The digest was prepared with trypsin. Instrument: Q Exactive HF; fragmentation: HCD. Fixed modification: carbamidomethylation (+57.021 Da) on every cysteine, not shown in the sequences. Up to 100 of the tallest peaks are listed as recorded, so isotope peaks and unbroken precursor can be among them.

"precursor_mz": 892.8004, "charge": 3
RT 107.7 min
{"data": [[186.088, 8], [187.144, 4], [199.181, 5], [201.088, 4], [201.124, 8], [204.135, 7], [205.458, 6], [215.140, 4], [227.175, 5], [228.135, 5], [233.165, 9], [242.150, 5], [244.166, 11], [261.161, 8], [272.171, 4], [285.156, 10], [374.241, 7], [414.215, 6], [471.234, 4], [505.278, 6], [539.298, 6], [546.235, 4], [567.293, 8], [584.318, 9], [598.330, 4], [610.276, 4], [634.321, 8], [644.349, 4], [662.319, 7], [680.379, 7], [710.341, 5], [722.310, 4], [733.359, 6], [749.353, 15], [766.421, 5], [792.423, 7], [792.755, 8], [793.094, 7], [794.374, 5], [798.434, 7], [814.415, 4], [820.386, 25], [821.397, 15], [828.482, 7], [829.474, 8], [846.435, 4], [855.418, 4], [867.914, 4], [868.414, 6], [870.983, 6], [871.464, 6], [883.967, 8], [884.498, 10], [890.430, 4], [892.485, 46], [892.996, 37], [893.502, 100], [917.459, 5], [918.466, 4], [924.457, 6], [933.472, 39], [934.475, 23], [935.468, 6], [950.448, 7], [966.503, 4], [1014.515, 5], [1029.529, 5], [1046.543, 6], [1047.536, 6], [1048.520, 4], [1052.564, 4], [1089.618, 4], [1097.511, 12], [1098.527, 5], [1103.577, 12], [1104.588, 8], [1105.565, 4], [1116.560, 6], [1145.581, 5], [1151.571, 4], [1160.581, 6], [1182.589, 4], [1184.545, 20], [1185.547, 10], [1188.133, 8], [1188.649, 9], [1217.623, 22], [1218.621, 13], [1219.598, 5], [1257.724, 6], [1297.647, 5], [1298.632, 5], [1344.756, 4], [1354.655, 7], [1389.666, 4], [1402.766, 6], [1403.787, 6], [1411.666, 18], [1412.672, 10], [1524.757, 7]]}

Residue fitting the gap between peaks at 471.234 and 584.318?
The residue matching the gap of 113.084 is leucine or isoleucine (L/I), residue mass 113.084.

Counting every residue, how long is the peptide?
It has 25 residues.

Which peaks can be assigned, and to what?
  933.47 y9
  820.39 y8
  934.48 y9 isotope
  1217.62 y12
  749.35 y7
  1218.62 y12 isotope
  1103.58 y11
  285.16 b3
  584.32 b5
  1104.59 y11 isotope
  567.29 b5-NH3
  634.32 y6
  204.14 y2
  374.24 y4
  680.38 b6-NH3
  505.28 y5
  1046.54 y10
  414.22 internal-LNW
  228.14 internal-GLG
  1029.53 y10-NH3
  766.42 b7-H2O
  890.43 y17 2+
  471.23 b4

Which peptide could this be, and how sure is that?
GLNWLISLYENGVNGILADEMGLGK
Match probability: 0.99

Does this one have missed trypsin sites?
Missed cleavages: none.

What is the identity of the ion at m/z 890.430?
m/z 890.430, ion y17 2+, the last 17 residues (YENGVNGILADEMGLGK), charge 2+.